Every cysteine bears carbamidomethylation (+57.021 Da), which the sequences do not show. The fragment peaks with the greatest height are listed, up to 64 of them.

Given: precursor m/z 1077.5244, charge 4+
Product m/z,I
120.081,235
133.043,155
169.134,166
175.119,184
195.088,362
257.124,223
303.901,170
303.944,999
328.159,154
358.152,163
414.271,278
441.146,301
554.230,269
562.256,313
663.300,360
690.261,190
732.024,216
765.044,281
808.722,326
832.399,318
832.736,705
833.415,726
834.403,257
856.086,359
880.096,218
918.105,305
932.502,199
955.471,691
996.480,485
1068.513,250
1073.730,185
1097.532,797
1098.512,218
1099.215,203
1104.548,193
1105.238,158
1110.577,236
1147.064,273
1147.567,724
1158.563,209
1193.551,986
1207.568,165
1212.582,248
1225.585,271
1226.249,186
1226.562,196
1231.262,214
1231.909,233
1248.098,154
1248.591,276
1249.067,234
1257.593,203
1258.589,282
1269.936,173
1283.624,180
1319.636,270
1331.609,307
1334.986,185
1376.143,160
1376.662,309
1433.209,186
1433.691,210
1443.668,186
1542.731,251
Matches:
#1 RCPHPLTFDVNNTLHLDYVMAAANLFAQTYGLTGSQDR | 0.90
Mods: only the fixed ones
Chemical formula: C189H288N54O58S2
Calculated mass: 4306.0688 Da
Error: -0.1 ppm
Matched intensity: 53%
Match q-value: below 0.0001
From protein: Ubiquitin-like modifier-activating enzyme 1 (Uba1, Q02053)
Location: 747-784
Organism: Mus musculus
Observed mass: 4306.068 Da
Order taken from the database: R1-V10, N11-Y18, A23-N24, F26-A27, G31-L32, G34-D37
Annotated peaks: {"y10+": 1097.532, "y8+": 833.415, "b19++ isotope": 1147.567, "b21+++ isotope": 832.736, "b25+++": 955.471, "y9+": 996.480, "y6+": 663.300, "b22+++": 856.086, "b20+++": 808.722, "b21+++": 832.399, "y5+": 562.256, "b19+++": 765.044, "b21++ isotope": 1248.591, "b19++": 1147.064, "y11+": 1225.585, "b11-H2O+": 1319.636, "y28++": 1542.731, "b20++": 1212.582, "imm. F": 120.081, "int(AAN)": 257.124, "b18+++": 732.024, "b12-H2O+": 1433.691, "b29+++": 1104.548, "y13+": 1443.668, "y1+": 175.119, "b22++": 1283.624, "y11-H2O+": 1207.568, "b24++": 1376.143, "imm. C(cam)": 133.043, "b21++": 1248.098, "int(VNN)": 328.159}

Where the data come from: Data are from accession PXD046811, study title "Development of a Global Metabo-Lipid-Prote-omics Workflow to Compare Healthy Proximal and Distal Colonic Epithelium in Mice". Taxon: Mus musculus. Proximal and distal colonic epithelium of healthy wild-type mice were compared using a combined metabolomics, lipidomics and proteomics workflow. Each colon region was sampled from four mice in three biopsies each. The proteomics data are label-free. Sample details: genotype: wild type; health: healthy. For digestion, trypsin was used. Acquisition: HCD on Q Exactive HF-X.